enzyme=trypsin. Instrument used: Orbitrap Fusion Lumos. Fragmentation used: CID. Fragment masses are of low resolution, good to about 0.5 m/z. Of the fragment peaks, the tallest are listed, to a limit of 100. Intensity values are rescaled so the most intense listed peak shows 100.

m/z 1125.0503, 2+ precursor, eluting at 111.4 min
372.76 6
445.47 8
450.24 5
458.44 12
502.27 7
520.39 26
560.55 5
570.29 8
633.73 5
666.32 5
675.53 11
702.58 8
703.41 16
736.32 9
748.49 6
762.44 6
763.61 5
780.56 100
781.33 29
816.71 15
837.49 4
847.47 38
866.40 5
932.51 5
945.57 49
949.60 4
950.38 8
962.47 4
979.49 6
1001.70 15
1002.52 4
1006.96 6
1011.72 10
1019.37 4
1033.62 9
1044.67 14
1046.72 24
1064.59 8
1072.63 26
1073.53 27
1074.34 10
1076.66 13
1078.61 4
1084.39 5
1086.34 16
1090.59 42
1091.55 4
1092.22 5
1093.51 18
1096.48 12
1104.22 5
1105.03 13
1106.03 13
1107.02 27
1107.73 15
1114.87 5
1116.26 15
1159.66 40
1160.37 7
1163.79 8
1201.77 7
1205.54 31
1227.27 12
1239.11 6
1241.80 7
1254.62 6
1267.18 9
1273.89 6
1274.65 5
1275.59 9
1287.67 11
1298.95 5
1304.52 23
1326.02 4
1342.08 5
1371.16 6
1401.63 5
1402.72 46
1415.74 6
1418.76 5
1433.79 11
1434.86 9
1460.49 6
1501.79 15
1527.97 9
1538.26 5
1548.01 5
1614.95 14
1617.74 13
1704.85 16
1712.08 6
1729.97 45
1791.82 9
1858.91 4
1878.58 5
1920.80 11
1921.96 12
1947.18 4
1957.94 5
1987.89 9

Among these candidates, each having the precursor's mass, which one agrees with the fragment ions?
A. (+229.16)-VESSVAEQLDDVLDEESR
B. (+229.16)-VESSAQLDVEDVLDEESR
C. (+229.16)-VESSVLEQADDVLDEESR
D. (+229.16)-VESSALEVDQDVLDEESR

D; (+229.16)-VESSALEVDQDVLDEESR. How many b and y ions does each candidate match? 16 for A, 19 for B, 17 for C and 25 for D.

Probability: 99%
Fragment annotation:
520.39  y(4)
748.49  y(6)
847.47  y(7)
962.47  y(8)
1090.59  y(9)
1205.54  y(10)
1304.52  y(11)
1433.79  y(12)
1617.74  y(14)
1704.85  y(15)
1791.82  y(16)
1920.80  y(17)
458.44  b(2)
703.41  b(5)
816.71  b(6)
945.57  b(7)
1044.67  b(8)
1159.66  b(9)
1287.67  b(10)
1402.72  b(11)
1501.79  b(12)
1614.95  b(13)
1729.97  b(14)
1858.91  b(15)
1987.89  b(16)
502.27  y(4)-H2O
1072.63  y(9)-H2O
1073.53  y(9)-NH3
1415.74  y(12)-H2O
675.53  a(5)
1116.26  prec-H2O^2
1074.34  y(9)-NH3 M+1
1091.55  y(9) M+1
1434.86  y(12) M+1
1921.96  y(17) M+1